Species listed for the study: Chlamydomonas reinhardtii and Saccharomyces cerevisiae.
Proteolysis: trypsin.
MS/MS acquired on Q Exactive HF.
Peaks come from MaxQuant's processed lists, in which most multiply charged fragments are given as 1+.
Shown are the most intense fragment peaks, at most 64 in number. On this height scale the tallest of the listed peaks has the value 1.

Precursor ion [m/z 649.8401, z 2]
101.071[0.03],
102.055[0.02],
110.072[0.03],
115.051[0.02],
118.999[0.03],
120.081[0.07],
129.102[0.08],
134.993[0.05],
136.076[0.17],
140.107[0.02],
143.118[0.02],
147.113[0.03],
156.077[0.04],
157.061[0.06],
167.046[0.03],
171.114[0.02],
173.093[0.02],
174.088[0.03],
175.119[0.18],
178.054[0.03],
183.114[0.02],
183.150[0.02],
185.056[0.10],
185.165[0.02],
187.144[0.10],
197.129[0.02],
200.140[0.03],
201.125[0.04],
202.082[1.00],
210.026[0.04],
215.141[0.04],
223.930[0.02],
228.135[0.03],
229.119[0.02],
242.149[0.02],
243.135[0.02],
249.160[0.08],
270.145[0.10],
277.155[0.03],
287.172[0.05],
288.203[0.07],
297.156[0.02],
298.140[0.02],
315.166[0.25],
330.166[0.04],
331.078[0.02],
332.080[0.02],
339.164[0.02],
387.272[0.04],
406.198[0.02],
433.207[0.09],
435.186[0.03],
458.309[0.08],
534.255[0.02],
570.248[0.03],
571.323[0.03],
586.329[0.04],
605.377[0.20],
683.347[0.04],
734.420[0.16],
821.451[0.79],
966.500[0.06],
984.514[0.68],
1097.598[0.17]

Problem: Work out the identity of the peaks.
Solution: y(1) +R at 175.119; y(2) +I at 288.203; y(3) +V at 387.272; y(4) +A at 458.309; y(5) +F at 605.377; y(6) +E at 734.420; y(7) +S at 821.451; y(8) +Y at 984.514; y(9) +L at 1097.598; b(2) +SN at 202.082; b(3) +L at 315.166; y(8)-H2O at 966.500; b(2)-NH3 at 185.056; b(3)-H2O at 297.156; b(3)-NH3 at 298.140; a(2) at 174.088; a(3) at 287.172; internal AV-CO at 143.118; internal AV at 171.114; internal NL-CO at 200.140; internal NL at 228.135; internal LY-CO at 249.160; internal LY at 277.155; internal SEFA at 435.186; E immonium at 102.055; F immonium at 120.081; Y immonium at 136.076

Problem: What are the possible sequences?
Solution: SNLYSEFAVIR
Match probability: 99%
Alternatives: none close

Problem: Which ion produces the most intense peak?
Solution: The signal at m/z 202.082 corresponds to b(2), namely the first 2 residues (SN), charge 1+.